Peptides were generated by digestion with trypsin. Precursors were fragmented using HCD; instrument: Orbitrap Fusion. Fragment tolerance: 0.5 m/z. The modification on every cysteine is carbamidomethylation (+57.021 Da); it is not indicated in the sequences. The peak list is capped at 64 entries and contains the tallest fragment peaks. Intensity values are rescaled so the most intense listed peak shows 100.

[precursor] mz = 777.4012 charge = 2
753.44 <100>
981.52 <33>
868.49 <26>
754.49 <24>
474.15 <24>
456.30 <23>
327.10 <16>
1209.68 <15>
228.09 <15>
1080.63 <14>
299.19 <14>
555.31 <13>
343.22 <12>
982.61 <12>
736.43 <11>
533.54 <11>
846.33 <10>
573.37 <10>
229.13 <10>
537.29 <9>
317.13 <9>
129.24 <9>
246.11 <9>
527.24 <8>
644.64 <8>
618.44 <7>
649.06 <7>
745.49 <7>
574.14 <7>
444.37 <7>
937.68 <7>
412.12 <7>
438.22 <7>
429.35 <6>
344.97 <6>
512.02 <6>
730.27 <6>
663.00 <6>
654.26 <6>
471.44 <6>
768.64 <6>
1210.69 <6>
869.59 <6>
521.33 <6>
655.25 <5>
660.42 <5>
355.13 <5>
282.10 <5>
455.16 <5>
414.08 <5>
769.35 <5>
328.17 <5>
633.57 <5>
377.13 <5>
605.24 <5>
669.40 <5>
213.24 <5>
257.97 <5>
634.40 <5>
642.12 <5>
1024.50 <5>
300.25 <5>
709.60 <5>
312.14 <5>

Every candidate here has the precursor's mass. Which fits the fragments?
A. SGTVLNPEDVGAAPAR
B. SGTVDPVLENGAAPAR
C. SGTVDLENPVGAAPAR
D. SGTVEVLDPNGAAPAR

The answer is D, SGTVEVLDPNGAAPAR. b and y ion matches: 9 for A, 8 for B, 9 for C and 14 for D.

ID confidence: 0.98
Fragment matches: y(8) (753.44), y(10) (981.52), y(9) (868.49), y(8) M+1 (754.49), b(5) (474.15), b(5)-H2O (456.30), b(4)-H2O (327.10), y(12) (1209.68), b(3)-H2O (228.09), y(11) (1080.63), b(6)-H2O (555.31), y(3) (343.22), y(10) M+1 (982.61), y(8)-NH3 (736.43), b(6) (573.37), a(4) (317.13), b(3) or y(2) (246.11), y(12) M+1 (1210.69), y(9) M+1 (869.59), b(7)-NH3 (669.40)